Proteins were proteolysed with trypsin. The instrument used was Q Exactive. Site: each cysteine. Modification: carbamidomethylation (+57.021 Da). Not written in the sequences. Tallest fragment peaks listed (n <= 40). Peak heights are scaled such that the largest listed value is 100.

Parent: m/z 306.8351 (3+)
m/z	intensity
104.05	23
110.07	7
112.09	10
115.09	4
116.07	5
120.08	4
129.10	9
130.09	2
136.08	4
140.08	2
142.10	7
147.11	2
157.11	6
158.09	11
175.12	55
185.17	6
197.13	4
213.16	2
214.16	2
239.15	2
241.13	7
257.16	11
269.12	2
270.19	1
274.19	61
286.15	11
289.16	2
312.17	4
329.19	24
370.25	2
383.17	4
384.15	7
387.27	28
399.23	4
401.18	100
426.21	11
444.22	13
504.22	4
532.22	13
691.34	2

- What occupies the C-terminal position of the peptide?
  Arginine, symbol R.

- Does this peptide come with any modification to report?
  No, nothing to report.

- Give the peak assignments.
  175.12 is y1 +R | 274.19 is y2 +V | 387.27 is y3 +I | 286.15 is b2 +RE | 401.18 is b3 +D | 532.22 is b4 +M | 157.11 is y1-H2O | 158.09 is y1-NH3 | 257.16 is y2-NH3 | 370.25 is y3-NH3 | 269.12 is b2-NH3 | 383.17 is b3-H2O | 384.15 is b3-NH3 | 504.22 is a4 | 185.17 is int. IV-CO | 213.16 is int. IV | 104.05 is imm. M | 112.09 is imm. R-NH3

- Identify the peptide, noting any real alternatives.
  REDMIVR
Match confidence: 90%

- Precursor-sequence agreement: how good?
  The theoretical value, m/z 306.8324, yields a relative error of +8.9 ppm.

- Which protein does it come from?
  Adenylosuccinate synthetase (NCU09789, Q7S604), residues 417 to 423.

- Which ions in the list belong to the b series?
  b2, b3 and b4.